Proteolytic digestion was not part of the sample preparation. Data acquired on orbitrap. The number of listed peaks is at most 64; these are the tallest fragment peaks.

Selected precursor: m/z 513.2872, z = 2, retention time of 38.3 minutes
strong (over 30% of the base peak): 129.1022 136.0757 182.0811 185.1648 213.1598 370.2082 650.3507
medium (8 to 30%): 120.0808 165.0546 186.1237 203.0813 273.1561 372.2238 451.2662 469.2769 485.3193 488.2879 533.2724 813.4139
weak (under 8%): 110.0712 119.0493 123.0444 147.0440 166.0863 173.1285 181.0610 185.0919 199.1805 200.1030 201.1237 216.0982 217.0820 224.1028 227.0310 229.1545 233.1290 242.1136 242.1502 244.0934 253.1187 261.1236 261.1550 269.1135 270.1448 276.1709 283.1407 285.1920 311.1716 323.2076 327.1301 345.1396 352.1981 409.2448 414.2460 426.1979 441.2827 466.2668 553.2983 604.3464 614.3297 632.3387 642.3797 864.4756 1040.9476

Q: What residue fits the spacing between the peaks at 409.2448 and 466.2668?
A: Difference 57.0220, in line with glycine (G) (residue mass 57.0215).

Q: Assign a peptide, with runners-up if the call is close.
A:
* IVYPSGKVY (confidence 0.99)

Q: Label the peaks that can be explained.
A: 182.08 [y1]; 409.24 [y3]; 466.27 [y4]; 553.30 [y5]; 650.35 [y6]; 813.41 [y7]; 213.16 [b2]; 632.34 [y6-H2O]; 185.16 [a2]; 185.09 [int(PS)]; 186.12 [int(GK)]; 224.10 [int(PSG-H2O)]; 233.13 [int(YP-CO)]; 242.11 [int(PSG)]; 261.12 [int(YP)]; 273.16 [int(SGK)]; 285.19 [int(GKV)]; 370.21 [int(PSGK)]; 372.22 [int(SGKV)]; 469.28 [int(PSGKV)]; 136.08 [Imm-Y]

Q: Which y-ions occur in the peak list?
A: y1, y3, y4, y5, y6 and y7.

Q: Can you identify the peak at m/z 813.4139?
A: The peak at m/z 813.4139 is the ion y7, which here means the last 7 residues (YPSGKVY), charge 1+.

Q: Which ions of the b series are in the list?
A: b2.

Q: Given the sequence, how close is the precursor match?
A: Calculation gives m/z 513.2869, hence an error of +0.5 ppm.